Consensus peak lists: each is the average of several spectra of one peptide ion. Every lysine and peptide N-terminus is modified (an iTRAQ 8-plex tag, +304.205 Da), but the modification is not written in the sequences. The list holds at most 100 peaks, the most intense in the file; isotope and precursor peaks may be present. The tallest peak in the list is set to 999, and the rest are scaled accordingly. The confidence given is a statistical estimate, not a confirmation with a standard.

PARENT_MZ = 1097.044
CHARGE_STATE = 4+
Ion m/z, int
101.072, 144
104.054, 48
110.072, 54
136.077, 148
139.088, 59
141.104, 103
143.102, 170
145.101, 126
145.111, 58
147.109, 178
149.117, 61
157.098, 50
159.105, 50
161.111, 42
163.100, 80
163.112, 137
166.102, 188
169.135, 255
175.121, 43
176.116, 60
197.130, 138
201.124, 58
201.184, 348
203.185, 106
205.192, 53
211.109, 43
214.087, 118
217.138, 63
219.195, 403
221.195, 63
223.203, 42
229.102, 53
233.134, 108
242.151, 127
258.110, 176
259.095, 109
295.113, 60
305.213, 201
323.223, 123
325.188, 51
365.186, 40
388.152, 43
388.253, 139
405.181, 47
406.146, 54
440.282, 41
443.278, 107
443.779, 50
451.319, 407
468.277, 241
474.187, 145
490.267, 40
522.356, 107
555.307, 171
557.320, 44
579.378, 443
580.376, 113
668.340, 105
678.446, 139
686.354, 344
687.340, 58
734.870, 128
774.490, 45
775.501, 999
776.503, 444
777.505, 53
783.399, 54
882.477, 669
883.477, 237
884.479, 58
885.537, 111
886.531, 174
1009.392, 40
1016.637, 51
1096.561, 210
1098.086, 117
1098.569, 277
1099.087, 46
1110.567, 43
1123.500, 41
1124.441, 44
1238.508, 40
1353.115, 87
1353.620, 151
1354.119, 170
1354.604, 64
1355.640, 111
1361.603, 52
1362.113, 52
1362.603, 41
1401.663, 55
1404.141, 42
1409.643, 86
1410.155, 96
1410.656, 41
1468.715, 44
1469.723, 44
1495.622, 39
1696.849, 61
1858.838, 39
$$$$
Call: YSMPVPMMNIIN[Deamidated]GGEHADNNVDIQEFM[Oxidation]IQPVGAK (fairly high, 85%); alternatively YSMPVPMMNIINGGEHADN[Deamidated]NVDIQEFM[Oxidation]IQPVGAK (very low, 5%); alternatively YSMPVPMMNIINGGEHADNN[Deamidated]VDIQEFM[Oxidation]IQPVGAK (very low, 5%)
Too few site-determining ions to place the modification firmly.
Monoisotopic mass: 4384.1461 Da
Bonds covered: 17 of 33
Protein: Enolase (eno, P0A6P9)
Interpreted peaks for the leading candidate: imm. Q = 101.07 | imm. M = 104.05 | imm. H = 110.07 | imm. Y = 136.08 | internal VG = 157.10 | internal PV-CO = 169.14 | internal PV = 197.13 | internal MP = 229.10 | internal IQ = 242.15 | internal QE = 258.11 | internal FM[Oxidation] = 295.11 | tag ion = 305.21 | internal QPV = 325.19 | y(5)^2+ = 388.25 | internal QEF = 405.18 | a(1) = 440.28 | y(1) = 451.32 | b(1) = 468.28 | internal PMMN = 474.19 | y(2) = 522.36 | b(2) = 555.31 | y(3) = 579.38 | y(3) iso1 = 580.38 | b(3)-H2O = 668.34 | y(4) = 678.45 | b(3) = 686.35 | y(5) = 775.50 | y(5) iso1 = 776.50 | y(5) iso2 = 777.51 | b(4) = 783.40 | b(5) = 882.48 | b(5) iso1 = 883.48 | b(5) iso2 = 884.48 | y(6)-NH3 = 886.53 | y(7) = 1016.64 | b(7) = 1110.57 | b(18)-NH3^2+ = 1123.50 | b(22)^2+ = 1353.12 | b(22)^2+ iso1 = 1353.62 | b(22)^2+ iso2 = 1354.12 | b(22)^2+ iso3 = 1354.60 | b(9) = 1355.64 | b(23)^2+ = 1409.64 | b(23)^2+ iso1 = 1410.16 | b(23)^2+ iso2 = 1410.66 | b(10) = 1468.72 | b(10) iso1 = 1469.72 | b(12) = 1696.85

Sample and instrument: The material is from Escherichia coli. The spectra were recorded with HCD fragmentation.